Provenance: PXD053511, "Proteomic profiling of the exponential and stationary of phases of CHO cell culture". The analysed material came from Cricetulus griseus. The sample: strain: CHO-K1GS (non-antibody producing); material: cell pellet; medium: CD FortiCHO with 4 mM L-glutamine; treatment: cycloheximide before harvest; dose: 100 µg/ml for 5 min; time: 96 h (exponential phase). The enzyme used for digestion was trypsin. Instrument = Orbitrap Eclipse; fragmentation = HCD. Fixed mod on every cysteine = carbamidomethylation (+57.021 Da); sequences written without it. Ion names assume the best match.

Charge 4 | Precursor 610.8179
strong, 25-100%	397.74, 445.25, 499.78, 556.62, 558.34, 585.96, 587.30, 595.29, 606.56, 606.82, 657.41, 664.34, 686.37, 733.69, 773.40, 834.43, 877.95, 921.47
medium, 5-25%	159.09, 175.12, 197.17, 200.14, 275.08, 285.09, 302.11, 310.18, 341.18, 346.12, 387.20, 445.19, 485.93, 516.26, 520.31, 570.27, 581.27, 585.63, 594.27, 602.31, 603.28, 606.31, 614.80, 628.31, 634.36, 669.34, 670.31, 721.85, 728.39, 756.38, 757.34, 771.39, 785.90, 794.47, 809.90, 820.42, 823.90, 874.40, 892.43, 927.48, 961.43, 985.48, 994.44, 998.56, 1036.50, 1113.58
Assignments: 175.12 (y1 +R), 445.25 (y4 +NVG), 558.34 (y5 +I), 657.41 (y6 +V), 794.47 (y7 +H), 397.74 (y7++), 998.56 (y9 +GF), 499.78 (y9++), 728.39 (y13++), 485.93 (y13+++), 785.90 (y14++ +D), 834.43 (y15++ +P), 556.62 (y15+++), 877.95 (y16++ +S), 585.63 (y16+++), 927.48 (y17++ +V), 733.69 (y20+++ +CNA), 771.39 (y21+++ +I), 516.26 (b4), 587.30 (b5 +A), 686.37 (b6 +V), 773.40 (b7 +S), 387.20 (b7++), 985.48 (b9 +PD), 1113.58 (b10 +K), 614.80 (b11++ +D), 664.34 (b12++ +V), 721.85 (b13++ +D), 823.90 (b15++ +GF), 892.43 (b16++ +H), 595.29 (b16+++), 628.31 (b17+++ +V), 570.27 (b5-NH3), 669.34 (b6-NH3), 756.38 (b7-NH3), 606.31 (prec-H2O++++), 606.56 (prec-NH3++++), 275.08 (int(CN)), 341.18 (int(PDK)), 346.12 (int(CNA)), 445.19 (int(CNAV)), 670.31 (int(PDKDVD)), 585.96 (y16+++ iso1), 606.82 (prec-NH3++++ iso1)
Possible sequences:
  KICNAVSPDKDVDGFHVINVGR	very strong, 99%
Formula: C105H170N32O33S
Monoisotopic mass: 2439.2329 Da
Matched intensity: 81%
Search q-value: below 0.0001
Measured neutral mass: 2439.242 Da
Order not shown by the fragments: C3-N4, G14-F15, N19-G21
Apparently also in the isolation window: WDTGENPIYK, charge 2, m/z 611.79; its peaks: 302.11 (b2), 310.18 (y2), 520.31 (y4), 634.36 (y5), 820.42 (y7), 921.47 (y8), 1036.50 (y9)